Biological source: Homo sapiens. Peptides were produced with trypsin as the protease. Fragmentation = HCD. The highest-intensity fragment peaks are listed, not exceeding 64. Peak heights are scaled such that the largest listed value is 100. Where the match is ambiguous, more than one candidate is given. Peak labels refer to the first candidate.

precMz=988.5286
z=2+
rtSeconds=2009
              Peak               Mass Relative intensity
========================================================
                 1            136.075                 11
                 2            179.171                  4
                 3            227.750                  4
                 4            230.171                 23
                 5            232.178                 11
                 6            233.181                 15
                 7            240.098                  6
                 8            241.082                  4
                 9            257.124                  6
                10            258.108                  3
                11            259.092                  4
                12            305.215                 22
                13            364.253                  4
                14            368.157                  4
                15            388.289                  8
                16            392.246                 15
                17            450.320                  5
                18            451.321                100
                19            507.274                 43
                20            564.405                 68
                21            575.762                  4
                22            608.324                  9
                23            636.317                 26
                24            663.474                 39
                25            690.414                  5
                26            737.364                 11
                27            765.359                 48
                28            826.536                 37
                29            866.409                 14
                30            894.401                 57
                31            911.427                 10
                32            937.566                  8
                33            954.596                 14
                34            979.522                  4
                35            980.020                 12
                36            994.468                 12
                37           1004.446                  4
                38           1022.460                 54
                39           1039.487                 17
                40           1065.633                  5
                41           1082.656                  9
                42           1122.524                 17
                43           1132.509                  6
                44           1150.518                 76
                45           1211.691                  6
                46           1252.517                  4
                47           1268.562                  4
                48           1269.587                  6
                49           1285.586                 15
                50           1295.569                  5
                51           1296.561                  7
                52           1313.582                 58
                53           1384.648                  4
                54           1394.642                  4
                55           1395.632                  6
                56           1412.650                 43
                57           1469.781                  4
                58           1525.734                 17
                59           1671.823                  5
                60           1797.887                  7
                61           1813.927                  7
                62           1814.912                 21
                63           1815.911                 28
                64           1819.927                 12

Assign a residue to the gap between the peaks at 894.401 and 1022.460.
The gap equals 128.059 and corresponds to glutamine (Q), which has a residue mass of 128.059.

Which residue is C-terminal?
Lysine (K).

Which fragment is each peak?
{"136.075": "imm(Y)", "240.098": "int EQ-H2O", "241.082": "int EE-H2O", "257.124": "int QQ", "258.108": "int EQ", "259.092": "int EE", "305.215": "cleaved tag", "364.253": "a1+", "392.246": "b1+", "451.321": "y1+", "507.274": "b2+", "564.405": "y2+", "608.324": "a3+", "636.317": "b3+", "663.474": "y3+", "737.364": "a4+", "765.359": "b4+", "826.536": "y4+", "866.409": "a5+", "894.401": "b5+", "937.566": "y5-NH3+", "954.596": "y5+", "979.522": "precursor-H2O++", "980.020": "precursor-NH3++", "994.468": "a6+", "1004.446": "b6-H2O+", "1022.460": "b6+", "1065.633": "y6-NH3+", "1082.656": "y6+", "1122.524": "a7+", "1132.509": "b7-H2O+", "1150.518": "b7+", "1211.691": "y7+", "1285.586": "a8+", "1295.569": "b8-H2O+", "1296.561": "b8-NH3+", "1313.582": "b8+", "1384.648": "a9+", "1394.642": "b9-H2O+", "1395.632": "b9-NH3+", "1412.650": "b9+", "1469.781": "y9+", "1525.734": "b10+"}

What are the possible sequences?
1) [TMTpro]-SDEEEQQYVIK[TMTpro], confident

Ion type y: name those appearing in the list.
y1, y2, y3, y4, y5, y6, y7 and y9.